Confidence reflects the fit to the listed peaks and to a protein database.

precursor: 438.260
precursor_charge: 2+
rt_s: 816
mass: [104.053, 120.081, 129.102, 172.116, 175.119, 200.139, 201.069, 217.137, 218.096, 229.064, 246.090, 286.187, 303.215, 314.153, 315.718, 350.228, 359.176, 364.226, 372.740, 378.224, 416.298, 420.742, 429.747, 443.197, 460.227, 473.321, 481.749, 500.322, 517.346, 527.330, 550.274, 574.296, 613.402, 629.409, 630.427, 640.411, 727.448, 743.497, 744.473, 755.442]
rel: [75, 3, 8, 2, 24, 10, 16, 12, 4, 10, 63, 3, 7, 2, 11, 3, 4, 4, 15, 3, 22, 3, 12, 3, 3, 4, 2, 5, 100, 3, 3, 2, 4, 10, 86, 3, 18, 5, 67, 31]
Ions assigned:
- immonium M, 104.05
- y1, 175.12
- a2, 218.10
- b2-17, 229.06
- b2, 246.09
- y2-17, 286.19
- y2, 303.22
- y5^2, 315.72
- b3, 359.18
- y6-17^2, 364.23
- y6^2, 372.74
- y3, 416.30
- parent-17^2, 429.75
- b4-17, 443.20
- b4, 460.23
- y4-17, 500.32
- y4, 517.35
- y5-17, 613.40
- y5, 630.43
- y6-17, 727.45
- y6, 744.47
Candidate: MNITIKR
Confidence: almost certain
Next best: none found
Mods: none
Formula: C37H70N12O10S
Calculated monoisotopic mass: 874.5059 Da
Explained intensity: 81%
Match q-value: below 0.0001
Protein: DUF488 domain-containing protein (Amuc_0089, B2ULP0)
Residues whose order the peaks leave open: none

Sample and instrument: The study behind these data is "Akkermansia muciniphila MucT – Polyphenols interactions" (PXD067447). Sample origin: Akkermansia muciniphila ATCC BAA-835. Recorded for this sample: strain: MucT (ATCC BAA-835); material: cells; medium: basal medium; treatment: vehicle control; time: 21 h. For digestion, trypsin was used. Acquisition details: instrument Orbitrap Exploris 480, fragmentation HCD.